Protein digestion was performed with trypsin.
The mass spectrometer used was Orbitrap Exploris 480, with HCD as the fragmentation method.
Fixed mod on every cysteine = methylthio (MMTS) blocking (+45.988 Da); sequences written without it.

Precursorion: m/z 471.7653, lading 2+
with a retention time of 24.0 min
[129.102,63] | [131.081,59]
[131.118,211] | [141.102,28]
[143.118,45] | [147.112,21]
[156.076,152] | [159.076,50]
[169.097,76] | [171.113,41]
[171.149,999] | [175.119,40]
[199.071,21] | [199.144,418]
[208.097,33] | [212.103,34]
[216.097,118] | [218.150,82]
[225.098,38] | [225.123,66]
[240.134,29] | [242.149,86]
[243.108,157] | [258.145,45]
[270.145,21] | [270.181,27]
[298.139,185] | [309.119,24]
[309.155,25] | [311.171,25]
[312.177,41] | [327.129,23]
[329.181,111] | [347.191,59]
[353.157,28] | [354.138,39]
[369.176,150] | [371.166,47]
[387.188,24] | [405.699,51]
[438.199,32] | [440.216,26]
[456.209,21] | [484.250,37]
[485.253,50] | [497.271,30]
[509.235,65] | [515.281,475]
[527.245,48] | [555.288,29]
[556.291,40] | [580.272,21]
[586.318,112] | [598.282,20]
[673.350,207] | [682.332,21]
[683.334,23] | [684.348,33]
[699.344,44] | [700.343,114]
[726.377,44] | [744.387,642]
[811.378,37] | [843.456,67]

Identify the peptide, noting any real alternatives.
VVASAPAEAK
P(correct): 0.99

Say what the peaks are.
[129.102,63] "y1-H2O" | [131.081,59] "internal AS-CO"
[131.118,211] "n/a" | [141.102,28] "internal AP-CO"
[143.118,45] "internal VA-CO" | [147.112,21] "y1"
[156.076,152] "n/a" | [159.076,50] "internal AS"
[169.097,76] "internal AP" | [171.113,41] "internal VA"
[171.149,999] "a2" | [175.119,40] "n/a"
[199.071,21] "n/a" | [199.144,418] "b2"
[208.097,33] "n/a" | [212.103,34] "n/a"
[216.097,118] "n/a" | [218.150,82] "y2"
[225.098,38] "n/a" | [225.123,66] "n/a"
[240.134,29] "internal APA" | [242.149,86] "n/a"
[243.108,157] "n/a" | [258.145,45] "y5(2+)"
[270.145,21] "n/a" | [270.181,27] "b3"
[298.139,185] "internal PAE" | [309.119,24] "n/a"
[309.155,25] "n/a" | [311.171,25] "n/a"
[312.177,41] "n/a" | [327.129,23] "n/a"
[329.181,111] "y3-H2O" | [347.191,59] "y3"
[353.157,28] "n/a" | [354.138,39] "n/a"
[369.176,150] "internal APAE" | [371.166,47] "n/a"
[387.188,24] "n/a" | [405.699,51] "n/a"
[438.199,32] "n/a" | [440.216,26] "n/a"
[456.209,21] "n/a" | [484.250,37] "n/a"
[485.253,50] "n/a" | [497.271,30] "y5-H2O"
[509.235,65] "n/a" | [515.281,475] "y5"
[527.245,48] "n/a" | [555.288,29] "n/a"
[556.291,40] "n/a" | [580.272,21] "n/a"
[586.318,112] "y6" | [598.282,20] "n/a"
[673.350,207] "y7" | [682.332,21] "n/a"
[683.334,23] "n/a" | [684.348,33] "n/a"
[699.344,44] "n/a" | [700.343,114] "n/a"
[726.377,44] "y8-H2O" | [744.387,642] "y8"
[811.378,37] "n/a" | [843.456,67] "y9"

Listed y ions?
y1, y2, y3, y5, y6, y7, y8 and y9.

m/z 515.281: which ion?
The ion at m/z 515.281 is y5, corresponding to the last 5 residues (PAEAK), charge 1+.

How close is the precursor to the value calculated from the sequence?
Theory gives m/z 471.7664; the error is then -2.3 ppm.

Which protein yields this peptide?
1,3-beta-glucan synthase (Mp_3g24830, A0AAF6B4H1), residues 1280 to 1289.